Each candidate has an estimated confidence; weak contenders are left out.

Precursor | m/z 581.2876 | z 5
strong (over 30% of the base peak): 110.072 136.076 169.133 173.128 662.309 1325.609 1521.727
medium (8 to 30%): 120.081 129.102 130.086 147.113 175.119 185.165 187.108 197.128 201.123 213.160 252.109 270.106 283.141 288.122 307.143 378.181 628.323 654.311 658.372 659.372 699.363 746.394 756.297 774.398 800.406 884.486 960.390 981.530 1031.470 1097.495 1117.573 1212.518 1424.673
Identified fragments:
147.113,y1
307.143,y2
378.181,y3
628.323,y5
699.363,y6
800.406,y7
1097.495,y9
1212.518,y10
1325.609,y11
1424.673,y12
1521.727,y13
213.160,b2
746.394,b7
1117.573,b11
129.102,y1-H2O
130.086,y1-NH3
185.165,a2
169.133,int(PV-CO)
173.128,int(IS-CO)
197.128,int(PV)
201.123,int(IS)
252.109,int(NH)
283.141,int(PGQ)
110.072,immonium H
136.076,immonium Y
First choice: VLNHPGQISNGYTPVLDC[Carbamidomethyl]HTAHIAC[Carbamidomethyl]K, probability 99%
PTMs: carbamidomethylation on C18 and carbamidomethylation on C25
Chemical formula: C125H196N38O38S2
Theoretical neutral mass: 2901.4014 Da
Mass error: +0.1 ppm
Share of listed intensity explained: 76%
Cleavages seen: 14 of 25
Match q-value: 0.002
Measured neutral mass: 2901.402 Da
Specificity: one end was not made by the enzyme
Order not shown by the fragments: V1-L2, N3-Q7, I8-G11, Y12-T13, C18-H19, H22-I23

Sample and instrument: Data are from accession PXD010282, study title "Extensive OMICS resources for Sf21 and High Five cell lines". Species in the dataset: Spodoptera frugiperda and Trichoplusia ni. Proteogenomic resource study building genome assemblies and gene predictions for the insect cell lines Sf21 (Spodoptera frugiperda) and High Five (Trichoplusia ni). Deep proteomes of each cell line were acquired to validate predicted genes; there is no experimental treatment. Conditions of this sample: strain: Sf21; material: cells; extract: tryptic peptides, high pH reversed-phase prefractionated; method: MaxQuant Andromeda peak list, HCD FTMS. Cleaved with trypsin. The peak lists were processed by MaxQuant, which moves fragments of known charge to their 1+ m/z.